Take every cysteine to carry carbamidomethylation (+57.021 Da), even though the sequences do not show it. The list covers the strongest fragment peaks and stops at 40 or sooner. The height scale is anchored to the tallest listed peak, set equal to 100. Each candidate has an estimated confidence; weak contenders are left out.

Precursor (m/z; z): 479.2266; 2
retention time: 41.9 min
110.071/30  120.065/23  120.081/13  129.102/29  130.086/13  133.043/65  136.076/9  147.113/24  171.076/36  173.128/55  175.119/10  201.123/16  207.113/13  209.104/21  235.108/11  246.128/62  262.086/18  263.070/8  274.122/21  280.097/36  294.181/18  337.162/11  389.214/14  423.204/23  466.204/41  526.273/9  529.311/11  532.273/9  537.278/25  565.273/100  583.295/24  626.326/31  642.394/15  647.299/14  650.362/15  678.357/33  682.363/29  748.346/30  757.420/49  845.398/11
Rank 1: HAGAEVICT - high
Chemical formula: C39H64N12O14S
Precursor mass error: +0.1 ppm
Intensity explained: 41%
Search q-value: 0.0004
Precursor neutral mass: 956.439 Da
Order not fixed by the main ion series: H1-A2, G3-A4
Fragment assignments:
y1+	120.07
y2+	280.10
b2+	209.10
b4+	337.16
b5+	466.20
b6+	565.27
b7+	678.36
y2-H2O+	262.09
a6+	537.28
a7+	650.36
immonium H	110.07
immonium C(cam)	133.04

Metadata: Proteins were subjected to digestion with trypsin. Acquisition details: instrument Orbitrap Exploris 480, fragmentation HCD.